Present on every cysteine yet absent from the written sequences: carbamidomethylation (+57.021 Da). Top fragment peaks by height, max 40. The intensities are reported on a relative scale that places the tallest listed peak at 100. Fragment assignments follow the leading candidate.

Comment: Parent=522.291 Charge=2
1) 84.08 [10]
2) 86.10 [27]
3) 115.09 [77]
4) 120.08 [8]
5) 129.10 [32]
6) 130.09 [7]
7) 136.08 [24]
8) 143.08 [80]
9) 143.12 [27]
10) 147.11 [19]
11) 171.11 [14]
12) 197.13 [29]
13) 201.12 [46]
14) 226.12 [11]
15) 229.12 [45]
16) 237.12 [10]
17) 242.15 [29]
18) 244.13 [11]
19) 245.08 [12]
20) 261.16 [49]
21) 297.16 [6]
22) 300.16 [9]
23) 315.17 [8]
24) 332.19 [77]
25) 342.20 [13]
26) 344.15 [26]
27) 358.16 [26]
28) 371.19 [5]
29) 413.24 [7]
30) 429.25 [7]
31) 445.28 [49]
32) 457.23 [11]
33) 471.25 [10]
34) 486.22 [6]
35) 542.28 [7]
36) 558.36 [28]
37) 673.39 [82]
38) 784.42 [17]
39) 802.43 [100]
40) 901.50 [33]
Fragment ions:
| m/z | ion |
|---|---|
| 84.08 | immonium K-NH3 |
| 86.10 | immonium L/I |
| 115.09 | a2 |
| 129.10 | y1-H2O |
| 130.09 | y1-NH3 |
| 143.08 | b2 |
| 143.12 | int AV-CO |
| 147.11 | y1 |
| 171.11 | int AV |
| 201.12 | int VE-CO |
| 229.12 | int VE |
| 242.15 | b3 |
| 244.13 | y2-NH3 |
| 245.08 | int ED |
| 261.16 | y2 |
| 300.16 | int AVE |
| 315.17 | y3-NH3 |
| 332.19 | y3 |
| 342.20 | int DII |
| 344.15 | int VED |
| 358.16 | int EDI |
| 371.19 | b4 |
| 413.24 | int DIIA |
| 445.28 | y4 |
| 457.23 | int VEDI |
| 471.25 | int EDII |
| 486.22 | b5 |
| 558.36 | y5 |
| 673.39 | y6 |
| 784.42 | y7-H2O |
| 802.43 | y7 |
| 901.50 | y8 |
Top candidate: AAVEDIIANK
Confidence: 99%
Modified residues: none
Formula: C45H78N12O16
Calculated mass: 1042.5659 Da
Bonds covered: 8 of 9
From protein: Deoxyribose-phosphate aldolase (deoC, D8DXN3)
Residues: 49-58
Order taken from the database: none

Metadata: This one is from Segatella baroniae B14. Sample details: strain: B14; material: cells; medium: M2-B. For digestion, trypsin was used. The instrument was Q Exactive HF, and the fragmentation method was HCD.